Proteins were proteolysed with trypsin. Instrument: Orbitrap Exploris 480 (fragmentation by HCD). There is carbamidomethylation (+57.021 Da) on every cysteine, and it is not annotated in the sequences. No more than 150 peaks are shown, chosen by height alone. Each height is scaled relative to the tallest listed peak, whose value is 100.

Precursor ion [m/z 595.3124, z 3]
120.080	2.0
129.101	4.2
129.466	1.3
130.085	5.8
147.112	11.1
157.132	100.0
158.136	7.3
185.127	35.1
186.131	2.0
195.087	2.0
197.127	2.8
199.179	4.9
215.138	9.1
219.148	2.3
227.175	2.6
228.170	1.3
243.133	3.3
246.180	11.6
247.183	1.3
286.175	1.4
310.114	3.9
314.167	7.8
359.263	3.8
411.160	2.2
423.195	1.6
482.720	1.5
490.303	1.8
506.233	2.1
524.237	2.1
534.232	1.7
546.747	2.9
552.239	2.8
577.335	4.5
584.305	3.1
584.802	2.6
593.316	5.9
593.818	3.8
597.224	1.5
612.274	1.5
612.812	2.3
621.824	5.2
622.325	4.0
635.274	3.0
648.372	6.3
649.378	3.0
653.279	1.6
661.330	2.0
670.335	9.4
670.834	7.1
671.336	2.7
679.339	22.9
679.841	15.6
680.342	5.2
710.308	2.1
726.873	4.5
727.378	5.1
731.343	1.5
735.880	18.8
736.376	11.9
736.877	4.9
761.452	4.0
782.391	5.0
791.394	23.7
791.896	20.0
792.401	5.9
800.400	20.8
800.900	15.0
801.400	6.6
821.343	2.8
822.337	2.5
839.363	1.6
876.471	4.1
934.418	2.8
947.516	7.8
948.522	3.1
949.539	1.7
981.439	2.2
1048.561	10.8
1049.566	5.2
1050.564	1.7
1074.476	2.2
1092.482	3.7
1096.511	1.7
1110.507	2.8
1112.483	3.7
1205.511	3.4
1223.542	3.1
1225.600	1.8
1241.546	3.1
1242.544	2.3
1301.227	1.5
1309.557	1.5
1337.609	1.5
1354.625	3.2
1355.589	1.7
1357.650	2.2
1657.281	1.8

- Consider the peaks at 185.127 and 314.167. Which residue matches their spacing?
  A difference of 129.040 is observed; it matches glutamate (E), residue mass 129.043.

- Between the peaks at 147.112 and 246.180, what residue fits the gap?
  The gap equals 99.068 and corresponds to valine (V), which has a residue mass of 99.068.

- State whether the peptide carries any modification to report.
  Yes. What should be reported: deamidation on N5.

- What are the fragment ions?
  y_1 +K: 147.112
y_2 +V: 246.180
y_3 +L: 359.263
y_4 +M: 490.303
y_5 +S: 577.335
y_6 +A: 648.372
y_7 +I: 761.452
y_9 +AD: 947.516
y_10 +T: 1048.561
y_11²⁺ +H: 593.316
y_12²⁺ +G: 621.824
y_13²⁺ +N(+0.98): 679.339
y_14²⁺ +L: 735.880
y_15²⁺ +E: 800.400
b_2 +AI: 185.127
b_3 +E: 314.167
y_1-H2O: 129.101
y_1-NH3: 130.085
y_2-H2O: 228.170
y_11-H2O²⁺: 584.305
y_13-H2O²⁺: 670.335
y_14-H2O²⁺: 726.873
y_15-H2O²⁺: 791.394
a_2: 157.132
a_3: 286.175
int GH: 195.087
int IE-CO: 215.138
int IE: 243.133
int N(+0.98)GH: 310.114
int N(+0.98)GHT: 411.160
int LN(+0.98)GH: 423.195
a_2 13C: 158.136
b_2 13C: 186.131
y_2 13C: 247.183
y_11-H2O²⁺ 13C: 584.802
y_11²⁺ 13C: 593.818
y_12²⁺ 13C: 622.325
y_6 13C: 649.378
y_13-H2O²⁺ 13C: 670.834
y_13-H2O²⁺ 13C2: 671.336
y_13²⁺ 13C: 679.841
y_13²⁺ 13C2: 680.342
y_14-H2O²⁺ 13C: 727.378
y_14²⁺ 13C: 736.376
y_14²⁺ 13C2: 736.877
y_15-H2O²⁺ 13C: 791.896
y_15-H2O²⁺ 13C2: 792.401
y_15²⁺ 13C: 800.900
y_15²⁺ 13C2: 801.400
y_9 13C: 948.522
y_10 13C: 1049.566
y_10 13C2: 1050.564

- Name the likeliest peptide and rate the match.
  AIELN(+0.98)GHTADIASMLVK
Conf.: 0.99

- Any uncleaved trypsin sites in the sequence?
  There are none.

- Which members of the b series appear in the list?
  b2 and b3.

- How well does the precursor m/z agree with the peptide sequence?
  Computed m/z 595.3135, giving -1.8 ppm error.